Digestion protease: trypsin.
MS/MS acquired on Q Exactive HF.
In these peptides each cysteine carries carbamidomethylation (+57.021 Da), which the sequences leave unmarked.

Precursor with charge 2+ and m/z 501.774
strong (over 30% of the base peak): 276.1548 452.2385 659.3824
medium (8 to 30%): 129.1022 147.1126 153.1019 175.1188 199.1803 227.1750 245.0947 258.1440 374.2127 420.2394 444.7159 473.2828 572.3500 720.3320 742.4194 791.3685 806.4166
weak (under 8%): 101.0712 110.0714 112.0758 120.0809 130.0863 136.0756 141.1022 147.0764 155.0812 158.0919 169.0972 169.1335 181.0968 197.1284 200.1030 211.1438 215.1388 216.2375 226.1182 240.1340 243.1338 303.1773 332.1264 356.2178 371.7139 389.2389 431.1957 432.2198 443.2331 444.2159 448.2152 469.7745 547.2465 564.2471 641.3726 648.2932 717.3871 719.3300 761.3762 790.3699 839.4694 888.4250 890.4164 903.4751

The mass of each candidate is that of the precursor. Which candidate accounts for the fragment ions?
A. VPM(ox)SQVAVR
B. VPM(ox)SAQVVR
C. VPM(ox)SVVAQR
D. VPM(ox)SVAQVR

VPM(ox)SVVAQR, choice C.

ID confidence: almost certain
Ions assigned: 101.0712: immonium Q; 158.0919: y1-NH3; 169.1335: a2; 175.1188: y1; 197.1284: b2; 200.1030: int(AQ); 245.0947: int(PM(ox)); 303.1773: y2; 332.1264: int(PM(ox)S); 374.2127: y3; 420.2394: y8-CH4SO 2+; 431.1957: b4; 443.2331: y8-H2O 2+; 452.2385: y8 2+; 469.7745: p-CH4SO 2+; 473.2828: y4; 572.3500: y5; 641.3726: y6-H2O; 659.3824: y6; 742.4194: y7-CH4SO; 806.4166: y7; 839.4694: y8-CH4SO; 903.4751: y8